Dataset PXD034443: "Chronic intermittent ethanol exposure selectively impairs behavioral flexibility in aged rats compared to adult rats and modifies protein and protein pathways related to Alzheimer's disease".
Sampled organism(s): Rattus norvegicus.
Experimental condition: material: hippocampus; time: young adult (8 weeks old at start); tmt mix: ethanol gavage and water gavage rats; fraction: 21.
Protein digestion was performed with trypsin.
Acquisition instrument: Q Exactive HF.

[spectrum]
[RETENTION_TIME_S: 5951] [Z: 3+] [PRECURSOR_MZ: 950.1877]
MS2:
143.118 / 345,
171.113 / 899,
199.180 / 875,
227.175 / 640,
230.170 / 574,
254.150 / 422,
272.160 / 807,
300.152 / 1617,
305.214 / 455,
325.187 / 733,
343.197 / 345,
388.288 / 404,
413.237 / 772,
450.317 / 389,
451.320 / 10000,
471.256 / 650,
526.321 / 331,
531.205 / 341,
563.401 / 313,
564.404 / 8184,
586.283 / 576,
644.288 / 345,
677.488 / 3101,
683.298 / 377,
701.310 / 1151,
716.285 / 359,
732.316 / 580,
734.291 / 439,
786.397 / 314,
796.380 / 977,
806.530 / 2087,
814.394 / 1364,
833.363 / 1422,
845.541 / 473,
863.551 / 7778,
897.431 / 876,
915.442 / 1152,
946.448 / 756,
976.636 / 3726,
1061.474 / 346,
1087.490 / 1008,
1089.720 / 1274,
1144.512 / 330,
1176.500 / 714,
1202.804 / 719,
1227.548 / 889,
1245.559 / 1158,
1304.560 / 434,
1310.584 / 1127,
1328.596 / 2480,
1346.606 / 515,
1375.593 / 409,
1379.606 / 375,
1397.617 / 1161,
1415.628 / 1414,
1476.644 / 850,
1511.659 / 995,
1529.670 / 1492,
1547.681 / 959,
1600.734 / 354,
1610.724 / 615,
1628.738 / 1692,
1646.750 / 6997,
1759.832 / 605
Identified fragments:
* 451.320 = y1 +K[+304.2071]
* 564.404 = y2 +L
* 677.488 = y3 +L
* 806.530 = y4 +E
* 863.551 = y5 +G
* 976.636 = y6 +I
* 1089.720 = y7 +I
* 1202.804 = y8 +L
* 171.113 = b2 +VA
* 272.160 = b3 +T
* 343.197 = b4 +A
* 471.256 = b5 +Q
* 586.283 = b6 +D
* 701.310 = b7 +D
* 814.394 = b8 +I
* 915.442 = b9 +T
* 1087.490 = b11 +GD
* 1144.512 = b12 +G
* 1245.559 = b13 +T
* 1346.606 = b14 +T
* 1547.681 = b16 +SN
* 1646.750 = b17 +V
* 1759.832 = b18 +L
* 845.541 = y5-H2O
* 254.150 = b3-H2O
* 325.187 = b4-H2O
* 683.298 = b7-H2O
* 796.380 = b8-H2O
* 897.431 = b9-H2O
* 1227.548 = b13-H2O
* 1328.596 = b14-H2O
* 1415.628 = b15-H2O
* 1529.670 = b16-H2O
* 1628.738 = b17-H2O
* 143.118 = a2
* 786.397 = a8
* 199.180 = int(LI-CO)
* 227.175 = int(LI)
* 413.237 = int(IIGE)
* 305.214 = cleaved tag
Proposed peptides:
1. VATAQDDITGDGTTSNVLIIGELLK[+304.2071]	confident
Monoisotopic mass: 2847.5402 Da
Explained intensity: 82%
Source protein: T-complex protein 1 subunit zeta (Cct6a, F7ELS2)
Residues: 80-104
Protein's organism: Rattus norvegicus
Residues the ladder does not order: V1-A2, G10-D11, S15-N16